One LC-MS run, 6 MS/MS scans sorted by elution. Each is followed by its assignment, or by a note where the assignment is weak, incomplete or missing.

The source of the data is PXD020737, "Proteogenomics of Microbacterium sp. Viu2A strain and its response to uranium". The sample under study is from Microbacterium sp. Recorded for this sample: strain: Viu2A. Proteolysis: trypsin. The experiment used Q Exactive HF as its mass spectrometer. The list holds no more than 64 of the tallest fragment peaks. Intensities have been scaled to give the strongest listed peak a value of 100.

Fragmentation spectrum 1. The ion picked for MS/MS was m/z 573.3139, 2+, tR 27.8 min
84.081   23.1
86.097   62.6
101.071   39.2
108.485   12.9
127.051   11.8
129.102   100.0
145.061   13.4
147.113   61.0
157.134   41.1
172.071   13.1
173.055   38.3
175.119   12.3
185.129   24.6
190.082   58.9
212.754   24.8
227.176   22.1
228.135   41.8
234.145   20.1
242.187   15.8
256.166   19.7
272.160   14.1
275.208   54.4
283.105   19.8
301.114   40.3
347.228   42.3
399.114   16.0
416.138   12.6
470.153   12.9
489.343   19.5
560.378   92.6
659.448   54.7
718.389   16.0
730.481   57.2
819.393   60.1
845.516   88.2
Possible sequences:
  N[+0.9840]GQDAVATLKK	90%
  NGQ[+0.9840]DAVATLKK	5%
The doubt is over which residue is modified.
Elemental formula: C48H84N14O18; Matched intensity: 66%
Ions assigned, assuming the first:
84.081   23.1 = Imm-K-NH3
86.097   62.6 = Imm-L/I
101.071   39.2 = Imm-Q
108.485   12.9 = unknown
127.051   11.8 = unknown
129.102   100.0 = y1-H2O
145.061   13.4 = a2
147.113   61.0 = y1
157.134   41.1 = unknown
172.071   13.1 = unknown
173.055   38.3 = b2
175.119   12.3 = unknown
185.129   24.6 = unknown
190.082   58.9 = unknown
212.754   24.8 = unknown
227.176   22.1 = unknown
228.135   41.8 = unknown
234.145   20.1 = unknown
242.187   15.8 = int. LK
256.166   19.7 = unknown
272.160   14.1 = int. VAT
275.208   54.4 = y2
283.105   19.8 = b3-H2O
301.114   40.3 = b3
347.228   42.3 = unknown
399.114   16.0 = b4-NH3
416.138   12.6 = b4
470.153   12.9 = b5-NH3
489.343   19.5 = y4
560.378   92.6 = y5
659.448   54.7 = y6
718.389   16.0 = unknown
730.481   57.2 = y7
819.393   60.1 = unknown
845.516   88.2 = y8

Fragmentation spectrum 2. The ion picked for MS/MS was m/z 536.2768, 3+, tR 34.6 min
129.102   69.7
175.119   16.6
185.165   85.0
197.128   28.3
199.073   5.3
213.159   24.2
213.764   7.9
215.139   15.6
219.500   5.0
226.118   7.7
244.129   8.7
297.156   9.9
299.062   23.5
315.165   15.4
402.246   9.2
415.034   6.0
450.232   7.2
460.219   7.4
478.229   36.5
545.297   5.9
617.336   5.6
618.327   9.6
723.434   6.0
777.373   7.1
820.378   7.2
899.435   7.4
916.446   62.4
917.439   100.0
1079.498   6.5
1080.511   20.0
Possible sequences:
  VLADKYPSDTN[+0.9840]VQR	75%
  VLADKYPSDTNVQR as its M+1 isotope	10%
The 1 Da shift has two readings: isotope or deamidation.
Ions assigned, assuming the first:
129.102   69.7 = unknown
175.119   16.6 = y1
185.165   85.0 = a2
197.128   28.3 = unknown
199.073   5.3 = unknown
213.159   24.2 = b2
213.764   7.9 = unknown
215.139   15.6 = unknown
219.500   5.0 = unknown
226.118   7.7 = unknown
244.129   8.7 = int. DK
297.156   9.9 = unknown
299.062   23.5 = unknown
315.165   15.4 = int. ADK
402.246   9.2 = y3
415.034   6.0 = unknown
450.232   7.2 = unknown
460.219   7.4 = unknown
478.229   36.5 = int. ADKY
545.297   5.9 = unknown
617.336   5.6 = unknown
618.327   9.6 = y5
723.434   6.0 = unknown
777.373   7.1 = unknown
820.378   7.2 = y7
899.435   7.4 = y8-H2O
916.446   62.4 = unknown
917.439   100.0 = y8
1079.498   6.5 = unknown
1080.511   20.0 = y9

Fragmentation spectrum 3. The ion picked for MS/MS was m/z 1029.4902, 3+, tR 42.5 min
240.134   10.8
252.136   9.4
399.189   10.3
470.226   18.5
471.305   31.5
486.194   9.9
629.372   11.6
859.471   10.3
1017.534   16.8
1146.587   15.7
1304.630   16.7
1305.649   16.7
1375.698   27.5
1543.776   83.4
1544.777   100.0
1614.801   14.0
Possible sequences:
  LSETQNDQSAPTAEAPAASAESATESAPARK	90%
Elemental formula: C125H204N38O53; Matched intensity: 94%
Ions assigned:
240.134   10.8 = int. APA
252.136   9.4 = unknown
399.189   10.3 = int. PTAE
470.226   18.5 = int. PTAEA
471.305   31.5 = y4
486.194   9.9 = int. QNDQ
629.372   11.6 = y6
859.471   10.3 = y8
1017.534   16.8 = y10
1146.587   15.7 = y11
1304.630   16.7 = y13
1305.649   16.7 = unknown
1375.698   27.5 = y14
1543.776   83.4 = y16
1544.777   100.0 = y16 13C
1614.801   14.0 = y17

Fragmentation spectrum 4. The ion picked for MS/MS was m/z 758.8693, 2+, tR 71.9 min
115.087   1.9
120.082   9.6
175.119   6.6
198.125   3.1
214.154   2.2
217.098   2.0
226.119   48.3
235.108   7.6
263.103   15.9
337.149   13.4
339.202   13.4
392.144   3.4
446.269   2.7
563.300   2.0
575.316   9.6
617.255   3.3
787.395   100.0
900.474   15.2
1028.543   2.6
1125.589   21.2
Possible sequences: not identified

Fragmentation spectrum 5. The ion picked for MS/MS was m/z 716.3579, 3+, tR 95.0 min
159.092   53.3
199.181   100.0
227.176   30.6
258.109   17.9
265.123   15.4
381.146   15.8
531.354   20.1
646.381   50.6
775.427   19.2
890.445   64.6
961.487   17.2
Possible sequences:
  LLQESWKDWADEN[+0.9840]GITIK	90%
Elemental formula: C97H147N23O32; Matched intensity: 92%
Ions assigned:
159.092   53.3 = Imm-W
199.181   100.0 = a2
227.176   30.6 = b2
258.109   17.9 = int. QE
265.123   15.4 = unknown
381.146   15.8 = unknown
531.354   20.1 = y5
646.381   50.6 = y6
775.427   19.2 = y7
890.445   64.6 = y8
961.487   17.2 = y9

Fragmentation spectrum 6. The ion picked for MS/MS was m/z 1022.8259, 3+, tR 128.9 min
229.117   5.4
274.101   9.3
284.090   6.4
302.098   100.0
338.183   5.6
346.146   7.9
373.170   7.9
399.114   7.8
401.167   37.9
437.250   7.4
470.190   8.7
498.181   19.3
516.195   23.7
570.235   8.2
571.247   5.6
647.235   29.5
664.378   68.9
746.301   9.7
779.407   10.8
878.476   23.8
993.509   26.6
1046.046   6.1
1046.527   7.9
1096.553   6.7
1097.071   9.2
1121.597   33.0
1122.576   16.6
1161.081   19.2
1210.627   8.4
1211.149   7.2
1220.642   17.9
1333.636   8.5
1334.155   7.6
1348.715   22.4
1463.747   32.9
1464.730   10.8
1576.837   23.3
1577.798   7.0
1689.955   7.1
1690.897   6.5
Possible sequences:
  N[+0.9840]GEVDMVETGSQELIDQVKDVDGAVVYR	98%
Elemental formula: C129H208N34O50S; Matched intensity: 81%
Ions assigned:
229.117   5.4 = int. EV
274.101   9.3 = a3
284.090   6.4 = b3-H2O
302.098   100.0 = b3
338.183   5.6 = y2
346.146   7.9 = int. VDM
373.170   7.9 = a4
399.114   7.8 = unknown
401.167   37.9 = b4
437.250   7.4 = y3
470.190   8.7 = unknown
498.181   19.3 = b5-H2O
516.195   23.7 = b5
570.235   8.2 = unknown
571.247   5.6 = unknown
647.235   29.5 = b6
664.378   68.9 = y6
746.301   9.7 = b7
779.407   10.8 = y7
878.476   23.8 = y8
993.509   26.6 = y9
1046.046   6.1 = y19++
1046.527   7.9 = unknown
1096.553   6.7 = y20++
1097.071   9.2 = unknown
1121.597   33.0 = y10
1122.576   16.6 = unknown
1161.081   19.2 = y21++
1210.627   8.4 = y22++
1211.149   7.2 = unknown
1220.642   17.9 = unknown
1333.636   8.5 = y24++
1334.155   7.6 = unknown
1348.715   22.4 = y12
1463.747   32.9 = y13
1464.730   10.8 = unknown
1576.837   23.3 = y14
1577.798   7.0 = unknown
1689.955   7.1 = unknown
1690.897   6.5 = unknown